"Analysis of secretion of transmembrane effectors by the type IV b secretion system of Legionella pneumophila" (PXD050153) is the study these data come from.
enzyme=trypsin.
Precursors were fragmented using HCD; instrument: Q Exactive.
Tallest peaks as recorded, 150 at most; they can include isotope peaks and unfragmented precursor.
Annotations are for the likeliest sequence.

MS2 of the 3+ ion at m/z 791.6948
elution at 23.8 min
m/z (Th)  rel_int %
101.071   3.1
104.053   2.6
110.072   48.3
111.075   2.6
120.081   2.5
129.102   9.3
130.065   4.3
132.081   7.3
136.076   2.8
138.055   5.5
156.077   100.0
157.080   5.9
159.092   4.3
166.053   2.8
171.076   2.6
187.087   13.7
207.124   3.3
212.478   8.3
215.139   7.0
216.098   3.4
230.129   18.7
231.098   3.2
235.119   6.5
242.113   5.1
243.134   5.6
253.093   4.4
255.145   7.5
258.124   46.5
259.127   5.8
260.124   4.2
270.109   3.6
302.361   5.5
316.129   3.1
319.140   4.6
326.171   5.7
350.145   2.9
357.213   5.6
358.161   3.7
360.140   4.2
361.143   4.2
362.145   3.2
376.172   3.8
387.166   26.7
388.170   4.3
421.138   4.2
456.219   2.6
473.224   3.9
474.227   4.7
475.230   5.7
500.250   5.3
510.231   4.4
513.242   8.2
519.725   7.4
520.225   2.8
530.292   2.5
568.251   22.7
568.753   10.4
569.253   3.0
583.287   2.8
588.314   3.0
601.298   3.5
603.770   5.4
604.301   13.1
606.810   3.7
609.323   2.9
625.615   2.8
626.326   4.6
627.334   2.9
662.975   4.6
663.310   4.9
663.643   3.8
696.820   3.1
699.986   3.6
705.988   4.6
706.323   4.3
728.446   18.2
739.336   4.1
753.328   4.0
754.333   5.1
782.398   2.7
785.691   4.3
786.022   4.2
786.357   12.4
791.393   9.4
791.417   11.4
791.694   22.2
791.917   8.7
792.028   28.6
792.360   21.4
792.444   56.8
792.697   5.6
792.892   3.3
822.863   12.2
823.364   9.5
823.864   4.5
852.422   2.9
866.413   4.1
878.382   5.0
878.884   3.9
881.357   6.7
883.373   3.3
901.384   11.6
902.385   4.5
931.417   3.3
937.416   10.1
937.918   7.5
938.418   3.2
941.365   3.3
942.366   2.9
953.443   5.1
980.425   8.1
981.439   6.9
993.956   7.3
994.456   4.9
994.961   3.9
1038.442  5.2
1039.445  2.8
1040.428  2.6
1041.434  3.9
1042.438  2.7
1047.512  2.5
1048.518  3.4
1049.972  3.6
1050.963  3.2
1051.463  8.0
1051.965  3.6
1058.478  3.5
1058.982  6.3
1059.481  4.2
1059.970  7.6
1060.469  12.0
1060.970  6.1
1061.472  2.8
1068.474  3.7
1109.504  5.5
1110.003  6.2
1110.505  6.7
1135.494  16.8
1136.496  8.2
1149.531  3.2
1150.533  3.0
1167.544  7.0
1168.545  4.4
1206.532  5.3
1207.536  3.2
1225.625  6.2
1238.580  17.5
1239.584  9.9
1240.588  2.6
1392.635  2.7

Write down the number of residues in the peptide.
It contains 21 residues.

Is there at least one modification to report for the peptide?
Yes. Reportable: carbamidomethylation on C15.

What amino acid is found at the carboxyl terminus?
Histidine, H.

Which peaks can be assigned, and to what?
156.077 y1+ +H, 255.145 y2+ +V, 456.219 y4+ +SN, 513.242 y5+ +G, 626.326 y6+ +L, 786.357 y7+ +C[+57.0215], 901.384 y8+ +D, 1038.442 y9+ +H, 519.725 y9++, 1135.494 y10+ +P, 568.251 y10++, 1206.532 y11+ +A, 603.770 y11++, 1392.635 y13+ +SV, 696.820 y13++, 754.333 y14++ +D, 822.863 y15++ +H, 937.416 y17++ +TQ, 993.956 y18++ +L, 662.975 y18+++, 1058.478 y19++ +E, 705.988 y19+++, 258.124 b2+ +AW, 387.166 b3+ +E, 500.250 b4+ +L, 601.298 b5+ +T, 866.413 b7+ +QH, 1068.474 b9+ +DS, 1167.544 b10+ +V, 1238.580 b11+ +A, 1059.970 b19++, 1109.504 b20++ +V, 883.373 y8-H2O+, 878.382 y16-NH3++, 1049.972 y19-NH3++, 583.287 b5-H2O+, 1149.531 b10-H2O+, 230.129 a2+, 785.691 prec-H2O+++, 791.694 prec+++, 207.124 internal PH-CO, 215.139 internal LT, 235.119 internal PH, 243.134 internal EL, 253.093 internal HD, 316.129 internal WE, 350.145 internal PHD, 101.071 Imm-Q, 110.072 Imm-H, 159.092 Imm-W, 111.075 Imm-H iso1, 157.080 y1+ iso1, 259.127 b2+ iso1, 388.170 b3+ iso1, 520.225 y9++ iso1, 568.753 y10++ iso1, 569.253 y10++ iso2, 627.334 y6+ iso1, 663.310 y18+++ iso1, 663.643 y18+++ iso2, 706.323 y19+++ iso1, 786.022 prec-H2O+++ iso1, 792.028 prec+++ iso1, 792.360 prec+++ iso2, 792.697 prec+++ iso3, 823.364 y15++ iso1, 823.864 y15++ iso2, 878.884 y16-NH3++ iso1, 902.385 y8+ iso1, 937.918 y17++ iso1, 938.418 y17++ iso2, 994.456 y18++ iso1, 994.961 y18++ iso2, 1039.445 y9+ iso1, 1058.982 y19++ iso1, 1059.481 y19++ iso2, 1060.469 b19++ iso1, 1060.970 b19++ iso2, 1061.472 b19++ iso3, 1110.003 b20++ iso1, 1110.505 b20++ iso2, 1136.496 y10+ iso1, 1150.533 b10-H2O+ iso1, 1168.545 b10+ iso1, 1207.536 y11+ iso1, 1239.584 b11+ iso1, 1240.588 b11+ iso2

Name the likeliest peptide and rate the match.
AWELTQHDSVAPHDC[+57.0215]LGSNVH, 99%